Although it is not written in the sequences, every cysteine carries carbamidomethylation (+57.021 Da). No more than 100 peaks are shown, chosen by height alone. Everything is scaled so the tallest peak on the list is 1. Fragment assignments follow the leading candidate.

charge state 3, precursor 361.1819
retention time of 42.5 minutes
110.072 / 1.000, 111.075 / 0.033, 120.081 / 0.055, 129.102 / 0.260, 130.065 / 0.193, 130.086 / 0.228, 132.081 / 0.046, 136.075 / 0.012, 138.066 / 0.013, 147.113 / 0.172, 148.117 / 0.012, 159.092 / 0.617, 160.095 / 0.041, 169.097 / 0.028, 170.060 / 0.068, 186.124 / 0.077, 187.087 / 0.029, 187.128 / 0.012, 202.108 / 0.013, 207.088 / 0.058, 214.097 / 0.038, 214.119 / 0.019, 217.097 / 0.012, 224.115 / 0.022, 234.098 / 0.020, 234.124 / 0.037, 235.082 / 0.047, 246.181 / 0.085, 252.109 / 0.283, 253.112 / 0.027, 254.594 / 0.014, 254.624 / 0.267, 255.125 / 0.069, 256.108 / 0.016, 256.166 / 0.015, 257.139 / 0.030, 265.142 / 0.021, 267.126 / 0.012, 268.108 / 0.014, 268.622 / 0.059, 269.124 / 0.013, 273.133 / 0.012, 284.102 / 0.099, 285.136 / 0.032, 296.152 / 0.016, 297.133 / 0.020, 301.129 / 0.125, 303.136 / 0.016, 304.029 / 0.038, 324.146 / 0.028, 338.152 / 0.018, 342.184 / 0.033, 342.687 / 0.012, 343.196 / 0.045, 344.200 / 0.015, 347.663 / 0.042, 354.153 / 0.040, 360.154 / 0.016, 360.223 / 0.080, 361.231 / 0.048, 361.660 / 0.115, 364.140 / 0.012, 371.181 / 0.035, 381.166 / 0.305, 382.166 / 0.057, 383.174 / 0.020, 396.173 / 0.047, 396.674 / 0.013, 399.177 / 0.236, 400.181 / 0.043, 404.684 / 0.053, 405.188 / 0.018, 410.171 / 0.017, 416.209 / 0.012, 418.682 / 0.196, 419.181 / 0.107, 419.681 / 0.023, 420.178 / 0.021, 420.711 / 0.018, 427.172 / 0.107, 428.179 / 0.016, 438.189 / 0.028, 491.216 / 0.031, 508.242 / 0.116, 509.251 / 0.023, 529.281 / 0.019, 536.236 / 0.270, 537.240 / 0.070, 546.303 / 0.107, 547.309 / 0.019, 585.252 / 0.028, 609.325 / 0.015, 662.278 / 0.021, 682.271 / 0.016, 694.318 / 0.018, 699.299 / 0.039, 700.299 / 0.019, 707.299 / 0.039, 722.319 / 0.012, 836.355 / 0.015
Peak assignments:
147.113	y1
246.181	y2
546.303	y4
342.184	y5++
252.109	b2
399.177	b3
536.236	b4
268.622	b4++
722.319	b5
836.355	b6
418.682	b6++
129.102	y1-H2O
130.086	y1-NH3
343.196	y3-NH3
529.281	y4-NH3
265.142	y4-NH3++
234.098	b2-H2O
235.082	b2-NH3
381.166	b3-H2O
410.171	b6-NH3++
224.115	a2
371.181	a3
508.242	a4
694.318	a5
186.124	internal NV-CO
214.119	internal NV
257.139	internal FH-CO
273.133	internal WN-CO
285.136	internal FH
296.152	internal HW-CO
301.129	internal WN
324.146	internal HW
438.189	internal HWN
110.072	imm(H)
120.081	imm(F)
159.092	imm(W)
111.075	imm(H) M+1
148.117	y1 M+1
160.095	imm(W) M+1
187.128	internal NV-CO M+1
253.112	b2 M+1
269.124	b4++ M+1
342.687	y5++ M+1
344.200	y3-NH3 M+1
382.166	b3-H2O M+1
400.181	b3 M+1
419.181	b6++ M+1
419.681	b6++ M+2
537.240	b4 M+1
547.309	y4 M+1
Plausible peptides: {"HNFHWNVK": "near certain"}
PTMs: none
Formula: C51H68N16O11
Precursor error: -1.4 ppm
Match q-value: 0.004
Source protein: Ferritin-like protein (napA, A0AAI8MLH8)
Protein positions: 23-30
Taxon: Helicobacter cinaedi
Specificity: one end was not made by the enzyme
Residues whose order the peaks leave open: H1-N2

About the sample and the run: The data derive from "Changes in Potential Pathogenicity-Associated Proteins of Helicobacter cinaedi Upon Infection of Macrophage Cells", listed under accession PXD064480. The analysed material came from Helicobacter cinaedi CCUG 18818 = ATCC BAA-847. The sample: strain: ATCC BAA-847. The peptides result from digestion with trypsin. The experiment used Q Exactive HF as its mass spectrometer.